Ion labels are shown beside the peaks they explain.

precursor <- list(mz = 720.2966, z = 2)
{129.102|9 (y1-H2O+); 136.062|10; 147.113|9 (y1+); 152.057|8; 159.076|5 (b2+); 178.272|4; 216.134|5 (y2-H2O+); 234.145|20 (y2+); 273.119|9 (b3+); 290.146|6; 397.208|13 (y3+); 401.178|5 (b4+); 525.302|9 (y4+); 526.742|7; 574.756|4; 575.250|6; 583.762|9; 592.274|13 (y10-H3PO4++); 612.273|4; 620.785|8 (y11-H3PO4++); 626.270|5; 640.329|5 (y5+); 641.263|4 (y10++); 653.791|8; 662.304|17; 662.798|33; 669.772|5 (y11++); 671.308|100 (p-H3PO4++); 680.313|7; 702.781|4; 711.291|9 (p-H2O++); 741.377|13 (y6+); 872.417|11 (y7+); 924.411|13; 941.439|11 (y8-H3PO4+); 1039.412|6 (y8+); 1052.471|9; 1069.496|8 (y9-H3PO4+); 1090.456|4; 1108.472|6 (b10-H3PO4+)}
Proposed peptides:
* TGNQS(ph)MTDKYSK (confidence 99%)
Mods: phosphorylation on S5
Formula: C55H91N16O25PS
Theoretical neutral mass: 1438.5800 Da
Precursor neutral mass: 1438.579 Da
Stretches of unproven order: none

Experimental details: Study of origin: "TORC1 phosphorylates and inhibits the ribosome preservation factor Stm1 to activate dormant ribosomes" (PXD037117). Species listed for the study: Saccharomyces cerevisiae and Homo sapiens. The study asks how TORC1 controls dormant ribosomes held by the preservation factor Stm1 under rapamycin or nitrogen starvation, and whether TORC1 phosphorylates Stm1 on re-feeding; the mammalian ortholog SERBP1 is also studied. The instrument used was Orbitrap Fusion Lumos.